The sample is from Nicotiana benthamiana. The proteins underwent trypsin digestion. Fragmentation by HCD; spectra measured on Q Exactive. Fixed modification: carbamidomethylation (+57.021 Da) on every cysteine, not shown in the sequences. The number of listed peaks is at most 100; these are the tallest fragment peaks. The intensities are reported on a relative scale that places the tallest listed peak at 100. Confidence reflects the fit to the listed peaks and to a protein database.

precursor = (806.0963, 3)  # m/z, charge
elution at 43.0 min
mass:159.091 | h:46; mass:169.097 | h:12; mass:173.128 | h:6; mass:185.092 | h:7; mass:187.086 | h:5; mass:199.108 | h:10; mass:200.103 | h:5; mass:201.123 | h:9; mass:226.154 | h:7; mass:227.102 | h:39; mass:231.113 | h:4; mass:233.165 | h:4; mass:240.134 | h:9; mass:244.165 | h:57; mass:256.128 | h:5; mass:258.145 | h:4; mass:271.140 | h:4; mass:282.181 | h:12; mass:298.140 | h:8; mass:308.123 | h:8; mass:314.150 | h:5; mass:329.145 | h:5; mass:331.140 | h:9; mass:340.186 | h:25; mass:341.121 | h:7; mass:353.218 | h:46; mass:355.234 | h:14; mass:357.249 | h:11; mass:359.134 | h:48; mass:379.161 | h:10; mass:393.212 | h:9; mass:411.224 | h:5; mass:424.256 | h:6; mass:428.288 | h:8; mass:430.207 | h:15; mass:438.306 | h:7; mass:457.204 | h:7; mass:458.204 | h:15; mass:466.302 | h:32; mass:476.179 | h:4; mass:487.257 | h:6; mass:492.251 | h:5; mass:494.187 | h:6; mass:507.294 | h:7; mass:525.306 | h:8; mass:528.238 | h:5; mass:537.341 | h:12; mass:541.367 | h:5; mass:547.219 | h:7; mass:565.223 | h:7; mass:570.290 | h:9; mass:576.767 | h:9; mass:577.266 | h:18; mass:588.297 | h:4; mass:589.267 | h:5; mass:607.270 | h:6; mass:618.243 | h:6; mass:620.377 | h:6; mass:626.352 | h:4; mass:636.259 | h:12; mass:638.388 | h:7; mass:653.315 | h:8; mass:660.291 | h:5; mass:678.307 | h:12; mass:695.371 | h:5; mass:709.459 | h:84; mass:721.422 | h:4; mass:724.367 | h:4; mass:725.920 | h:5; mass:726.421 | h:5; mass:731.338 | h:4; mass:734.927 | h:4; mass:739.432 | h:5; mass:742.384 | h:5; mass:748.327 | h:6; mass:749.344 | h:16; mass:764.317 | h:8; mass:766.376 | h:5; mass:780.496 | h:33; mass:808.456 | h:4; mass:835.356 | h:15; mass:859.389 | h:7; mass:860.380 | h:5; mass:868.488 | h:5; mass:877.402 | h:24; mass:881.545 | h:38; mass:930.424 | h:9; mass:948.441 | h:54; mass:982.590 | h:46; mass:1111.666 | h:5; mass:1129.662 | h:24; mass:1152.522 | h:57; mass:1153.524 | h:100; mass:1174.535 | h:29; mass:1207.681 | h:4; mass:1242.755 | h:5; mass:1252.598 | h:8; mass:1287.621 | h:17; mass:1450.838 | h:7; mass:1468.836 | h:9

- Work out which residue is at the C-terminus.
  Lysine (K).

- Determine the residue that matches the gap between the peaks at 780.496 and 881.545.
  Subtraction gives 101.049, which matches the residue mass of threonine (T) (101.048).

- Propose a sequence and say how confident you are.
  1. ISGYADAAQAPELFTTAPALAIPK	confident, 99%

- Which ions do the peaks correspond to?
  [(244.165, "y2 +PK"), (357.249, "y3 +I"), (428.288, "y4 +A"), (541.367, "y5 +L"), (709.459, "y7 +PA"), (355.234, "y7^2"), (780.496, "y8 +A"), (881.545, "y9 +T"), (982.590, "y10 +T"), (1129.662, "y11 +F"), (1242.755, "y12 +L"), (1468.836, "y14 +PE"), (734.927, "y14^2"), (201.123, "b2 +IS"), (258.145, "b3 +G"), (607.270, "b6 +YAD"), (678.307, "b7 +A"), (749.344, "b8 +A"), (877.402, "b9 +Q"), (948.441, "b10 +A"), (1174.535, "b12 +PE"), (1287.621, "b13 +L"), (226.154, "y2-H2O"), (1450.838, "y14-H2O"), (725.920, "y14-H2O^2"), (240.134, "b3-H2O"), (589.267, "b6-H2O"), (660.291, "b7-H2O"), (731.338, "b8-H2O"), (859.389, "b9-H2O"), (860.380, "b9-NH3"), (930.424, "b10-H2O"), (173.128, "a2"), (169.097, "int(AP)"), (199.108, "int(PE-CO)"), (200.103, "int(AQ)"), (227.102, "int(PE)"), (271.140, "int(AAQ)"), (282.181, "int(PAL)"), (298.140, "int(APE)"), (308.123, "int(SGY)"), (329.145, "int(ADAA)"), (340.186, "int(PEL)"), (353.218, "int(APAL)"), (379.161, "int(SGYA)"), (411.224, "int(APEL)"), (466.302, "int(PALAI)"), (487.257, "int(PELF)"), (726.421, "y14-H2O^2 M+1")]